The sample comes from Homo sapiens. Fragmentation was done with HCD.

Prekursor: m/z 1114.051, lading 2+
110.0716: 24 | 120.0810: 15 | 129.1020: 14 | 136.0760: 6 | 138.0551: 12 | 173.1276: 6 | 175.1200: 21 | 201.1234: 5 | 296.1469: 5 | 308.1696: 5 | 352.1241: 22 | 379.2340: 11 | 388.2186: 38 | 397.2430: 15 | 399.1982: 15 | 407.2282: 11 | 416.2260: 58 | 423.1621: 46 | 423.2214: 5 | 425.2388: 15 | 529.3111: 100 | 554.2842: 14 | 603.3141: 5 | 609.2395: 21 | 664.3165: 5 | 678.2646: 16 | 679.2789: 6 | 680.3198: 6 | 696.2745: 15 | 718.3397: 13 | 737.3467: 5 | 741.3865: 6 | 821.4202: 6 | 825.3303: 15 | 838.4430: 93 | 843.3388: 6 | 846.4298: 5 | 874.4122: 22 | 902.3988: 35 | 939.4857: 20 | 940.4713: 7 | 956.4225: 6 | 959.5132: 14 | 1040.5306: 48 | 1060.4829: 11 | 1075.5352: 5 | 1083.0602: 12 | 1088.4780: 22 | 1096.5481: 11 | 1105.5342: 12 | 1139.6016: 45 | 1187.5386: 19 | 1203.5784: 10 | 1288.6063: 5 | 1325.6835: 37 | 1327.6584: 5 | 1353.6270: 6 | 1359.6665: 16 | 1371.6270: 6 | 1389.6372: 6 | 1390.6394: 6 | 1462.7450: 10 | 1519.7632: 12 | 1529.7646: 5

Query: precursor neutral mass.
Neutral mass: 2226.087 Da; formula: (m/z − 1.00728) × 2.

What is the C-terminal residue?
Arginine, written R.

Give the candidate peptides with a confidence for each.
FSTGSDLGHWVTTPPDIPGSR
P(correct): 90%
Runners-up: none

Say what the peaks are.
110.0716 → imm(H)
120.0810 → imm(F)
173.1276 → int VT-CO
175.1200 → y1
201.1234 → int VT
308.1696 → int LGH
399.1982 → y4-NH3
416.2260 → y4
423.2214 → int PPDI
529.3111 → y5
741.3865 → y7
821.4202 → y8-NH3
838.4430 → y8
902.3988 → b9
939.4857 → y9
1040.5306 → y10
1060.4829 → a10
1088.4780 → b10
1105.5342 → parent-NH3 2+
1139.6016 → y11
1187.5386 → b11
1288.6063 → b12
1325.6835 → y12
1371.6270 → b13-H2O
1389.6372 → b13
1390.6394 → b13 iso1
1462.7450 → y13
1519.7632 → y14

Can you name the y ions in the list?
y1, y4, y5, y7, y8, y9, y10, y11, y12, y13 and y14.